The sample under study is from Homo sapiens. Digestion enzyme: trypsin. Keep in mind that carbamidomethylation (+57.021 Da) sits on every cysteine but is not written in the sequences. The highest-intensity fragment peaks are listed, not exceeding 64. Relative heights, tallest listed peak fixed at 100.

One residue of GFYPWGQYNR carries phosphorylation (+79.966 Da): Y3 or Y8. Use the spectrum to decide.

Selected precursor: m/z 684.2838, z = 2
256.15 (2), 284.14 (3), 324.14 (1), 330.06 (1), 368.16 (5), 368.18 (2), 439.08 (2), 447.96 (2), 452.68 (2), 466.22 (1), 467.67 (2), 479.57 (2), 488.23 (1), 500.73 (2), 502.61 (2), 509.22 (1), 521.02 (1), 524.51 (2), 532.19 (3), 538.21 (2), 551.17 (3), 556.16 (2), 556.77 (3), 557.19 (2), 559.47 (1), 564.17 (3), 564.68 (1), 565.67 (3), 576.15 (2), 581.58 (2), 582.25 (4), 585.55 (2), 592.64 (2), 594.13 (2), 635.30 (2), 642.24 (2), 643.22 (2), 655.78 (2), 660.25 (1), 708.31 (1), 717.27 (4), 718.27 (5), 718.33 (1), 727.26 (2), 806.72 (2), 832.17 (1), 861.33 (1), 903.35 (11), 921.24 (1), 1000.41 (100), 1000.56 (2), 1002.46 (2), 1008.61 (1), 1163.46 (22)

The residue carrying it is Y8: GFYPWGQY[Phospho]NR. Y8 accounts for b3 at 368.16, y6 at 903.35 and y7 at 1000.41, which Y3 cannot do.

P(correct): 99%
Fragment annotation: b3 368.16; y3 532.19; parent-H3PO4 2+ 635.30; y4-H2O 642.24; y4-NH3 643.22; y9 2+ 655.78; y4 660.25; b6 708.31; y5 717.27; y6 903.35; y7 1000.41; y8 1163.46